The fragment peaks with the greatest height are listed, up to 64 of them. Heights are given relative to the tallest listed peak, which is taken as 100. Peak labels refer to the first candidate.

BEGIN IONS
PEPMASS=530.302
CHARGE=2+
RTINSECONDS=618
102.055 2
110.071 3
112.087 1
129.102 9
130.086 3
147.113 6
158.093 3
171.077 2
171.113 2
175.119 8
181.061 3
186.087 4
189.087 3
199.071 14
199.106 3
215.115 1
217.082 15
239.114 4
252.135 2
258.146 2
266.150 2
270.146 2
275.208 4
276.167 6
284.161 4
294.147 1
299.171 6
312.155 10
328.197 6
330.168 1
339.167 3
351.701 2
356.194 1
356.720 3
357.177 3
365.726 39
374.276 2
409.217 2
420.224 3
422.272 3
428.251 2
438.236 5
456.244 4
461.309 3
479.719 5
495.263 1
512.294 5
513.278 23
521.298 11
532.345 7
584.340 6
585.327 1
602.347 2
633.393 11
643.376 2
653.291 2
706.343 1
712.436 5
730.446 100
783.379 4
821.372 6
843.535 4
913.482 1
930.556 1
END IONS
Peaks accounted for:
y7: 730.446
y7^2: 365.726
b2: 217.082
b2-18: 199.071
p-18^2: 521.298
y6: 633.393
b3-18: 312.155
y1-18: 129.102
y5: 532.345
PTASVK internal: 584.340
y1: 147.113
y7-18: 712.436
y8: 843.535
y2: 275.208
PTASV internal: 456.244
y4: 461.309
y1-17: 130.086
PTAS internal: 357.177
a2: 189.087
y7-18^2: 356.720
y8^2: 422.272
PT internal: 199.106
a1: 102.055
PT-28 internal: 171.113
y3: 374.276
PTA internal: 270.146
PTA-18 internal: 252.135
ASV internal: 258.146
y9: 930.556
b3: 330.168
Match: ESIPTASVKK [0.90]
Mods: none; Calculated monoisotopic mass: 1058.5972 Da; Matched intensity: 69%; Bonds covered: 9 of 9; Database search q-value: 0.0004; Protein: Large ribosomal subunit protein uL14 (rplN, B2UMS9); Protein positions: 44-53; Taxon: Akkermansia muciniphila; Observed mass: 1058.589 Da; Residues whose order the peaks leave open: none

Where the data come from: The sample is from Akkermansia muciniphila ATCC BAA-835. Experimental condition: strain: MucT (ATCC BAA-835); material: cells; medium: basal medium; treatment: vehicle control; time: 21 h. Cleavage enzyme: trypsin. Fragmentation: HCD; instrument: Orbitrap Exploris 480.